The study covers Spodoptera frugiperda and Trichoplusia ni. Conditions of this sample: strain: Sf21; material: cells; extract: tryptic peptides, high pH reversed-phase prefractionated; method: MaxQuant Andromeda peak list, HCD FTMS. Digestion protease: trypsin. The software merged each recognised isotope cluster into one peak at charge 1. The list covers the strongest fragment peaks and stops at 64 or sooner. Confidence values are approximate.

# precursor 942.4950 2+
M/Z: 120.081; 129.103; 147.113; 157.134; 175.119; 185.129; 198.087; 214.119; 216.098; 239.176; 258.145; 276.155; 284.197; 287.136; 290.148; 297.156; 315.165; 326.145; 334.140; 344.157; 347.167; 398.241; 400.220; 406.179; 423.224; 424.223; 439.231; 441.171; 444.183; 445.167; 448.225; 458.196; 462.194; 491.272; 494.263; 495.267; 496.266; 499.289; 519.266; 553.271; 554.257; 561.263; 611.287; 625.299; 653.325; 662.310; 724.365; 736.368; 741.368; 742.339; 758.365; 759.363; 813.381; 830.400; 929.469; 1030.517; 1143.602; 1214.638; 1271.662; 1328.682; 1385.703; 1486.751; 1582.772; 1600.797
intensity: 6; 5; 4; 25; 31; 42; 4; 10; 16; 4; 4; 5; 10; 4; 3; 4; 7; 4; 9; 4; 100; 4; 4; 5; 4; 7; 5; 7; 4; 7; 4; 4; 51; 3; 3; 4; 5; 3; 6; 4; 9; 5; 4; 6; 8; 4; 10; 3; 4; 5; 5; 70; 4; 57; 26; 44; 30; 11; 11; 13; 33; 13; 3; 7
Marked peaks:
175.119,y1
290.148,y2
347.167,y3
462.194,y4
561.263,y5
662.310,y6
759.363,y7
830.400,y8
929.469,y9
1030.517,y10
1143.602,y11
1214.638,y12
1271.662,y13
1328.682,y14
1385.703,y15
1486.751,y16
1600.797,y17
185.129,b2
284.197,b3
398.241,b4
499.289,b5
444.183,y4-H2O
445.167,y4-NH3
742.339,y7-NH3
813.381,y8-NH3
1582.772,y17-H2O
653.325,b8-NH3
724.365,b9-NH3
157.134,a2
198.087,internal-NT-H2O
214.119,internal-VN
216.098,internal-NT
297.156,internal-VNT-H2O
315.165,internal-VNT
Match: ALVNTGGGALTVAPTVN(deam)GDR (prob. 0.99)
Chemical formula: C79H134N24O29
Cleavages seen: 18 of 19
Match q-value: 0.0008
Precursor neutral mass: 1882.975 Da